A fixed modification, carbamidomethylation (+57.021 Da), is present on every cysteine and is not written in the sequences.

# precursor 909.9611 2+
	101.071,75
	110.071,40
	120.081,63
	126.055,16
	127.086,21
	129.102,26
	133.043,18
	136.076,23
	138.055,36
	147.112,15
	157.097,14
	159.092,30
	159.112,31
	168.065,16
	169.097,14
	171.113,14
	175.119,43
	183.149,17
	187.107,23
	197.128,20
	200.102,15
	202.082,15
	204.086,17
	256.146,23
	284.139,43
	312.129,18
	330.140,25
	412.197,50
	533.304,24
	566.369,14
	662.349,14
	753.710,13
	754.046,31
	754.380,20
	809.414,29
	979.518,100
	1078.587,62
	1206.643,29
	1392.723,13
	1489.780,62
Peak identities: y1 175.119, y5 533.304, y6 662.349, y7 809.414, y9 979.518, y10 1078.587, y11 1206.643, y12 1392.723, y13 1489.780, b2 202.082, b3 330.140, b3-H2O 312.129, int. VG-CO 129.102, int. VG 157.097, int. GL 171.113, int. PW-CO 256.146, int. PW 284.139, int. QPW 412.197, Imm-Q 101.071, Imm-F 120.081, Imm-W 159.092
ID: NSQPWQVGLFEGTSLR - 99%
Monoisotopic mass: 1817.9060 Da | Bond coverage: 10 of 15 | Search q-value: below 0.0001 | Source protein: Kallikrein-12 (KLK12, Q9UKR0) | Protein positions: 31-46 | Protein's organism: Homo sapiens

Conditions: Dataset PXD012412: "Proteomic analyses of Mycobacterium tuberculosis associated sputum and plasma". Species listed for the study: Mycobacterium tuberculosis and Homo sapiens. Sample details: extract: FASP tryptic digest. Proteins were proteolysed with trypsin. MS2 spectra: HCD, acquired on Q Exactive.